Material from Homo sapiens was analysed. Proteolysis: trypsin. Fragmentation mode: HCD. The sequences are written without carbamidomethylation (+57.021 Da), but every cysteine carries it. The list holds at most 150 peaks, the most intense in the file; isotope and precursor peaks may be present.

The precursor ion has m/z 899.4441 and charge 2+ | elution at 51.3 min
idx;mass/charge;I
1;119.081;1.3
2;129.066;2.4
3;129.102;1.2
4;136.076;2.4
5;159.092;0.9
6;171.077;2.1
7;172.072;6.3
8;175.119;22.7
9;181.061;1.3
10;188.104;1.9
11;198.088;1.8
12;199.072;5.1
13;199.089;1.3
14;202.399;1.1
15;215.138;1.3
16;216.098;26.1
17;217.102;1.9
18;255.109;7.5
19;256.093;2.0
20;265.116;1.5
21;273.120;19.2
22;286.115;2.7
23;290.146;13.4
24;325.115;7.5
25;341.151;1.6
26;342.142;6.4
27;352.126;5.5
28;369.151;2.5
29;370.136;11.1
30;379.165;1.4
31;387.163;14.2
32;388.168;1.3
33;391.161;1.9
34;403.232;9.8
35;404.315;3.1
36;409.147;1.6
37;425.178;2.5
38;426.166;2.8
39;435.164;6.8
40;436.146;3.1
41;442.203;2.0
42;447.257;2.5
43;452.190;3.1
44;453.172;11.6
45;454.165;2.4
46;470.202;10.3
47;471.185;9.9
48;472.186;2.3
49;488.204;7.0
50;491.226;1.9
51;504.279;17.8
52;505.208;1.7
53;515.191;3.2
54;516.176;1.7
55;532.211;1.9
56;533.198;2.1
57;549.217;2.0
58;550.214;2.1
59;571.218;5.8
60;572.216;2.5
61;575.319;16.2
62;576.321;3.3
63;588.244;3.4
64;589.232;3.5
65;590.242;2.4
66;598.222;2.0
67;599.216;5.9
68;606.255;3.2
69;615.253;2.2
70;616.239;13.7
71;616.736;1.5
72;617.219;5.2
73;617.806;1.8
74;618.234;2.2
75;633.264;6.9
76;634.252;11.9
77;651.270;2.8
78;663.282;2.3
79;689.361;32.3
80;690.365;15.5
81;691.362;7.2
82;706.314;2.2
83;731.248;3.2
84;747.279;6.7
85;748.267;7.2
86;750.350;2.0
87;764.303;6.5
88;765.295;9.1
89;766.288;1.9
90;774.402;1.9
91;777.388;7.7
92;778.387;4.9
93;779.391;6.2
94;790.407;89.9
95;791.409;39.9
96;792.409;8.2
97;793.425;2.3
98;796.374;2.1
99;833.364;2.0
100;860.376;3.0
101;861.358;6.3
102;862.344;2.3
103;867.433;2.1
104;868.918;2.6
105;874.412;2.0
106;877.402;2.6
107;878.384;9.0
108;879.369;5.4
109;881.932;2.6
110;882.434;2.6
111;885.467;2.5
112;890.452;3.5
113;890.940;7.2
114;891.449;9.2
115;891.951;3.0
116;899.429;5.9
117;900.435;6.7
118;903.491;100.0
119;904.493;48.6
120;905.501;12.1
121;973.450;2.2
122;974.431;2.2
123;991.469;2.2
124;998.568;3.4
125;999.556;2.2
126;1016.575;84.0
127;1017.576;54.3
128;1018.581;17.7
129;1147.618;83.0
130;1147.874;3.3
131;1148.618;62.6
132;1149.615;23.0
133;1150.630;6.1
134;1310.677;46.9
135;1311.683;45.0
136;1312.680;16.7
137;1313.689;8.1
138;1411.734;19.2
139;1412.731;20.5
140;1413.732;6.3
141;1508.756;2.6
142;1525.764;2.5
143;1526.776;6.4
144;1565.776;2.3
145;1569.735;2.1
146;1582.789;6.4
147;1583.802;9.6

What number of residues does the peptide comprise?
It contains 16 residues.

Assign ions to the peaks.
y1 175.12; y2 290.15; y3 403.23; y4 504.28; y5 575.32; y6 689.36; y7 790.41; y8 903.49; y9 1016.58; y10 1147.62; y11 1310.68; y12 1411.73; y13 1525.76; y14 1582.79; b2 216.10; b3 273.12; b4 387.16; b6 651.27; b14 1508.76; y9-H2O 998.57; y9-NH3 999.56; y14-NH3 1565.78; b2-H2O 198.09; b2-NH3 199.07; b3-H2O 255.11; b3-NH3 256.09; b4-H2O 369.15; b4-NH3 370.14; b5-H2O 470.20; b5-NH3 471.19; b6-H2O 633.26; b6-NH3 634.25; b7-H2O 764.30; b7-NH3 765.30; b9-NH3 991.47; a2 188.10; parent-NH3 2+ 890.94; NG internal 172.07; LT internal 215.14; TY internal 265.12; NGN internal 286.12; NTY internal 379.17; imm(Y) 136.08; b2 iso1 217.10; b4 iso1 388.17; b5-NH3 iso1 472.19; y5 iso1 576.32; y6 iso1 690.37; y6 iso2 691.36; y7 iso1 791.41; y7 iso2 792.41; parent-NH3 2+ iso1 891.45; parent-NH3 2+ iso2 891.95; y8 iso1 904.49; y8 iso2 905.50; y9 iso1 1017.58; y9 iso2 1018.58; y10 iso1 1148.62; y10 iso2 1149.62; y11 iso1 1311.68; y11 iso2 1312.68; y11 iso3 1313.69; y12 iso1 1412.73; y12 iso2 1413.73; y14 iso1 1583.80

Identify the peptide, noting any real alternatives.
TNGNTYMLLTNATLDR
Confidence: confident, 99%
Could also be: n/a

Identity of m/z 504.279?
Peak m/z 504.279 -> y4: the last 4 residues (TLDR), charge 1+.

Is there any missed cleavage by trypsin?
Zero.